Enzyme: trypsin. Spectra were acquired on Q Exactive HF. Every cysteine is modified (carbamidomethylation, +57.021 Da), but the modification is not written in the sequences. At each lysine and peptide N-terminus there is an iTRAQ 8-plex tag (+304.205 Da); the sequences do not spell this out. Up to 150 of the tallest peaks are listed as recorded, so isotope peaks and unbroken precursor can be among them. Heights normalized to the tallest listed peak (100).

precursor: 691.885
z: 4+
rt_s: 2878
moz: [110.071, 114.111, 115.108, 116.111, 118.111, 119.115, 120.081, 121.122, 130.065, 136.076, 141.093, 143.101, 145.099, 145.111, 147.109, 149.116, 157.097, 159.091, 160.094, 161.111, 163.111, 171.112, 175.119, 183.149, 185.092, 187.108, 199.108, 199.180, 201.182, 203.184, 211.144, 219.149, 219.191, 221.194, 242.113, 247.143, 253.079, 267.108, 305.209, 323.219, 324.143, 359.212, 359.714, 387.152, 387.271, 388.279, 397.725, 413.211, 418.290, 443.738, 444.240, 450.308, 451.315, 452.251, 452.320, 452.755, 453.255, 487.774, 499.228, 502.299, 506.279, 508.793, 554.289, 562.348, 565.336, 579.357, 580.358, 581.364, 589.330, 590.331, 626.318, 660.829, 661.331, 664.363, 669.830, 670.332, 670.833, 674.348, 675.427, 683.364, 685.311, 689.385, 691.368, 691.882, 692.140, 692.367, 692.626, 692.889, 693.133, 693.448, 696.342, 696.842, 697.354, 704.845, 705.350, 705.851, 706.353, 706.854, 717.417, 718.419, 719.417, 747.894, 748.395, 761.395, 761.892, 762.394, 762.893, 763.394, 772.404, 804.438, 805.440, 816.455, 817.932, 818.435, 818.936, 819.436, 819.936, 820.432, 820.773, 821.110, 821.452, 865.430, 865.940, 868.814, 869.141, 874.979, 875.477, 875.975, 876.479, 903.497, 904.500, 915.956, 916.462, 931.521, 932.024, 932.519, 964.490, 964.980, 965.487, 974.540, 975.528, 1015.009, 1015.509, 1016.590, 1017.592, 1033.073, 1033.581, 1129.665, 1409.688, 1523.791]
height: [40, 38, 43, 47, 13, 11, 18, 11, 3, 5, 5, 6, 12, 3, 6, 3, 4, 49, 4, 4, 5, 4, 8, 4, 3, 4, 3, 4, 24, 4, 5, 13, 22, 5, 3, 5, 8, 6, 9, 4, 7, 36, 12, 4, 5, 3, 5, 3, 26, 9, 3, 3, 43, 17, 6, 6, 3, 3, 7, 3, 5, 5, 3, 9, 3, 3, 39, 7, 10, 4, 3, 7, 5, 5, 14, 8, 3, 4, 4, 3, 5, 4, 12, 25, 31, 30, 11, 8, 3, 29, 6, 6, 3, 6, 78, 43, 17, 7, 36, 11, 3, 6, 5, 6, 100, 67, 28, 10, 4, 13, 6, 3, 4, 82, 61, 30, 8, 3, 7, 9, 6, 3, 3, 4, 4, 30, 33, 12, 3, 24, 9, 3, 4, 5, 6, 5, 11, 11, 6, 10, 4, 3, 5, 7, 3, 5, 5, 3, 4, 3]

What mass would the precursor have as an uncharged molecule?
Result 2763.511 Da; calc: (m/z − 1.00728) × 4.

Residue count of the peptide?
A total of 19 residues.

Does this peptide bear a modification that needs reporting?
Negative.

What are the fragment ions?
451.315 y1, 580.358 y2, 717.417 y3, 359.212 y3^2, 903.497 y4, 452.251 y4^2, 1016.590 y5, 508.793 y5^2, 1129.665 y6, 565.336 y6^2, 397.725 b4^2, 554.289 b7^2, 626.318 b9^2, 669.830 b10^2, 1409.688 b11, 705.350 b11^2, 761.892 b12^2, 818.435 b13^2, 874.979 b14^2, 931.521 b15^2, 562.348 y2-18, 443.738 y4-17^2, 660.829 b10-18^2, 696.342 b11-18^2, 696.842 b11-17^2, 691.882 prec^4, 157.097 int. PS-28, 185.092 int. PS, 267.108 int. HE, 324.143 int. WH, 110.071 immonium H, 159.091 immonium W, 114.111 reporter ion, 115.108 reporter ion, 116.111 reporter ion, 118.111 reporter ion, 119.115 reporter ion, 121.122 reporter ion, 160.094 immonium W+i, 359.714 y3^2+i, 444.240 y4-17^2+i, 452.320 y1+i, 452.755 y4^2+i, 453.255 y4^2+2i, 581.364 y2+i, 661.331 b10-18^2+i, 670.332 b10^2+i, 670.833 b10^2+2i, 705.851 b11^2+i, 706.353 b11^2+2i, 706.854 b11^2+3i, 718.419 y3+i, 719.417 y3+2i, 762.394 b12^2+i, 762.893 b12^2+2i, 763.394 b12^2+3i, 818.936 b13^2+i, 819.436 b13^2+2i, 819.936 b13^2+3i, 875.477 b14^2+i, 875.975 b14^2+2i, 876.479 b14^2+3i, 904.500 y4+i, 932.024 b15^2+i, 932.519 b15^2+2i, 1017.592 y5+i

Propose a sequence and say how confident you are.
GFERPSEGSSAILLIWHEK 0.99